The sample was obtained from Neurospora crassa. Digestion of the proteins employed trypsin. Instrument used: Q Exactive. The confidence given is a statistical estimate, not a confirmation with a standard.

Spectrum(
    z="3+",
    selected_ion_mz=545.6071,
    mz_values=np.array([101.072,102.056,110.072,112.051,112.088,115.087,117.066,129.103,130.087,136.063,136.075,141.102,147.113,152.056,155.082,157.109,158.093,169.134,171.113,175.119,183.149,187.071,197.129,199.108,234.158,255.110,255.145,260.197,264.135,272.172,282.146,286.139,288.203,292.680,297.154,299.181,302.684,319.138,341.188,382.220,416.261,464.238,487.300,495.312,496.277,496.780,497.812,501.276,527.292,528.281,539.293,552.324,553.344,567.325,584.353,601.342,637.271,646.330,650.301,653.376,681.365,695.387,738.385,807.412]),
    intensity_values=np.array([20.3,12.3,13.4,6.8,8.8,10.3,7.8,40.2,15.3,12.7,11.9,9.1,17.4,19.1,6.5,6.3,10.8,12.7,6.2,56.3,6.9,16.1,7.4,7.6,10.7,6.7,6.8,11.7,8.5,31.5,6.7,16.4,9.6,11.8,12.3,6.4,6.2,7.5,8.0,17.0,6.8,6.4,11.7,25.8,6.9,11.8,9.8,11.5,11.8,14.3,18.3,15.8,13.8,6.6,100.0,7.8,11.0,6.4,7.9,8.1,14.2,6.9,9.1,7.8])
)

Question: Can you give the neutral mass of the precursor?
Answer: With 1.00728 as the proton mass, (m/z − 1.00728) × 3 = 1633.799 Da.

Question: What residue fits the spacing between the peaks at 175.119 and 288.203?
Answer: The gap comes to 113.084. The residue that fits is leucine or isoleucine (L/I), residue mass 113.084.

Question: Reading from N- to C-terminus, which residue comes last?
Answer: R, arginine.

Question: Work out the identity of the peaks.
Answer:
mz,ion
175.119,y1 +R
288.203,y2 +L
416.261,y3 +Q
487.300,y4 +A
584.353,y5 +P
292.680,y5++
299.181,b3 +RAA
650.301,b6 +T[Phospho]IG
157.109,y1-H2O
158.093,y1-NH3
567.325,y5-NH3
695.387,y6-NH3
382.220,b4-H3PO4
552.324,b6-H3PO4
681.365,b7-H3PO4
341.188,b7-H3PO4++
738.385,b8-H3PO4
297.154,QPA internal
101.072,imm Q
102.056,imm E
112.088,imm R-NH3

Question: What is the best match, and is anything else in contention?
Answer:
- RAAT[Phospho]IGEGSQPAQLR 0.99